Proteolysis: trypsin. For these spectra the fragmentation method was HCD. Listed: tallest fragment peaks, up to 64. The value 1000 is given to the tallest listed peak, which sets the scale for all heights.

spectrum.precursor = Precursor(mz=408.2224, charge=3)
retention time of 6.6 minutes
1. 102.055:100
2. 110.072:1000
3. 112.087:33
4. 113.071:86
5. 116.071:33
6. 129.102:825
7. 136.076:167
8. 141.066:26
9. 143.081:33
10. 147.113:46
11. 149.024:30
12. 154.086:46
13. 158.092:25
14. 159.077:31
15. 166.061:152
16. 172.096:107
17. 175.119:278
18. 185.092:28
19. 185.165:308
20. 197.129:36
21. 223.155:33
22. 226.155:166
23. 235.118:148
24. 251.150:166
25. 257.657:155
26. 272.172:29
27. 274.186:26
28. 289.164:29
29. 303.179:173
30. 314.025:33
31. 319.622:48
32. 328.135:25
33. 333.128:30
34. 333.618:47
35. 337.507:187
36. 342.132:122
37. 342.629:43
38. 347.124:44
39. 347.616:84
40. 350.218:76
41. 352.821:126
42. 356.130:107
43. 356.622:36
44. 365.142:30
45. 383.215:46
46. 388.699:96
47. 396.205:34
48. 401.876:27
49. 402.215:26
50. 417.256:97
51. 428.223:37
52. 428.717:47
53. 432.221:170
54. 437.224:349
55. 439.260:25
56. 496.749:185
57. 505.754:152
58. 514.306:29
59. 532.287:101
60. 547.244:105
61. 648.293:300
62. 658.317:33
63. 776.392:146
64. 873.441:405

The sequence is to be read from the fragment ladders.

The neutral mass calculated from the precursor m/z 408.2224 and charge 3+ is 1221.645 Da.

Beginning at water plus a proton (19.018), read the y ions from the C-terminus:
y1 175.119: +156.101 = R
y2 303.179: +128.060 = Q
y3 432.221: +129.042 = E
y4 547.244: +115.023 = D
y5 648.293: +101.049 = T
y6 776.392: +128.099 = K
y7 873.441: +97.049 = P
The last y ion falls 349.21 short of MH+, which corresponds to an open gap

Together the steps give (349.21 Da)PKTDEQR, with each open stretch written as its mass.

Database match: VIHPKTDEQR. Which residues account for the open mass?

349.21: VIH, 349.211 by calculation
Peptide mass: 1221.647 Da (calculated).

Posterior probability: 0.99
Matched peaks:
- 175.119: y1
- 303.179: y2
- 432.221: y3
- 547.244: y4
- 648.293: y5
- 776.392: y6
- 388.699: y6^2
- 873.441: y7
- 437.224: y7^2
- 505.754: y8^2
- 337.507: y8^3
- 350.218: b3
- 158.092: y1-17
- 428.223: y7-18^2
- 428.717: y7-17^2
- 496.749: y8-18^2
- 185.165: a2
- 402.215: precursor-18^3
- 223.155: IH-28 internal
- 226.155: PK internal
- 235.118: HP internal
- 251.150: IH internal
- 102.055: E immonium
- 110.072: H immonium
- 112.087: R-17 immonium